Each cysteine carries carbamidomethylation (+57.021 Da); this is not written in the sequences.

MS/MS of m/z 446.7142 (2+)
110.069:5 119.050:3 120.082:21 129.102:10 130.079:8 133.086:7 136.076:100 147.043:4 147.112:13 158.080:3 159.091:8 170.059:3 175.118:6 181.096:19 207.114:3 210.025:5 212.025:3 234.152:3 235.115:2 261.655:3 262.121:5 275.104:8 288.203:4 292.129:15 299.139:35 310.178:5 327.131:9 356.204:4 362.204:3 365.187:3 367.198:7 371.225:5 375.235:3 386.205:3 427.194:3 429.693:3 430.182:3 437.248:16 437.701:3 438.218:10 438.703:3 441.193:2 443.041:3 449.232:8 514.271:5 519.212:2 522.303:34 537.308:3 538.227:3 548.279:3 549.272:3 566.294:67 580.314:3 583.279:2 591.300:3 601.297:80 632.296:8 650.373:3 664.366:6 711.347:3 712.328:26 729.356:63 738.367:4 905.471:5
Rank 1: YQSFGYK (near certain, 99%)
Chemical formula: C43H57N9O12
Error: +1.3 ppm
Explained intensity: 51%
Precursor neutral mass: 891.414 Da
Interpreted peaks: 136.076 is imm(Y) | 601.297 is y5 | 729.356 is y6 | 712.328 is y6-NH3 | 120.082 is imm(F) | 292.129 is b2 | 147.112 is y1 | 129.102 is y1-H2O | 275.104 is b2-NH3 | 367.198 is y3 | 514.271 is y4 | 310.178 is y2 | 365.187 is y6^2+ | 711.347 is y6-H2O | 437.701 is prec-H2O^2+ | 583.279 is y5-H2O

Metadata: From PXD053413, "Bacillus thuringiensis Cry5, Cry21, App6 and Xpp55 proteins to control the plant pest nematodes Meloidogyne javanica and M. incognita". Taxon: Bacillus thuringiensis. Proteolytic enzyme: trypsin. The instrument in this experiment was TripleTOF 6600.